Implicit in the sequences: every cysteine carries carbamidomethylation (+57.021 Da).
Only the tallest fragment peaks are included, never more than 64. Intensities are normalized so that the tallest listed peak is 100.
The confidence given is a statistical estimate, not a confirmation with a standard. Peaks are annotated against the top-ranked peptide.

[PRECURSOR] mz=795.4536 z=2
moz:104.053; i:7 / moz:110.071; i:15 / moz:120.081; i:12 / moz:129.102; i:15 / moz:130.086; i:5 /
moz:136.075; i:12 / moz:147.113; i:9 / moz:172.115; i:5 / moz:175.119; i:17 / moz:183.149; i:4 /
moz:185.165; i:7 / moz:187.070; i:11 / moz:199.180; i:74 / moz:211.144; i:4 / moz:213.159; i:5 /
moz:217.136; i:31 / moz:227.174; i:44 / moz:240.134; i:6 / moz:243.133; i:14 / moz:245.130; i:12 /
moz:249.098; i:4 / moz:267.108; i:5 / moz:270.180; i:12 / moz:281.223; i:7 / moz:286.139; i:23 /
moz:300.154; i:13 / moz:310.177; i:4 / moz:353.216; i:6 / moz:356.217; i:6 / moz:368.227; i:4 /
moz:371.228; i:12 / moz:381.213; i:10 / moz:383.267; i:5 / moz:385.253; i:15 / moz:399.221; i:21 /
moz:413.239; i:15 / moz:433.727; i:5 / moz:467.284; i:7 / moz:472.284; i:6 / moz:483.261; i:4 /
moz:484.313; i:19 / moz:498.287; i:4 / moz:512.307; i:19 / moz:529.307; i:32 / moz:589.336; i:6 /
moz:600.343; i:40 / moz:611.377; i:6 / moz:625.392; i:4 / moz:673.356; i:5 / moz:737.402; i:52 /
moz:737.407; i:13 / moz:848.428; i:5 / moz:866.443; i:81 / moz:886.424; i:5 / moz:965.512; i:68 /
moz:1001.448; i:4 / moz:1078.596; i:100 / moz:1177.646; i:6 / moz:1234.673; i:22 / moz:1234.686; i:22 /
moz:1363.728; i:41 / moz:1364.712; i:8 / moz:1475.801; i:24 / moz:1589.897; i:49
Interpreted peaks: 1078.596: y10; 866.443: y8; 199.180: a2; 965.512: y9; 1589.897: prec; 227.174: b2; 1363.728: y13; 600.343: y6; 529.307: y5; 286.139: EGV internal; 1234.686: y12; 399.221: LEGV internal; 484.313: a5; 512.307: b5; 175.119: y1; 413.239: b4; 110.071: immonium H; 385.253: y3; 243.133: LE internal; 737.407: y7; 300.154: LEG internal; 270.180: GVL internal; 187.070: EG internal; 185.165: VL-CO internal; 589.336: y11(2+); 472.284: y4; 356.217: b3; 433.727: y8(2+); 848.428: y8-H2O; 673.356: y13-H2O(2+); 213.159: VL internal; 267.108: EH internal; 368.227: y3-NH3; 625.392: b6; 211.144: PL internal; 483.261: y9(2+); 249.098: EH-H2O internal; 183.149: PL-CO internal
Candidates:
1) LLEGVLVEHAGSPLR (99%)
Matched intensity: 74%; Cleavages seen: 12 of 14; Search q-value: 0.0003; Observed mass: 1588.893 Da

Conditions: Digestion: trypsin. Source instrument: Q Exactive. Peaks come from MaxQuant's processed lists, in which most multiply charged fragments are given as 1+.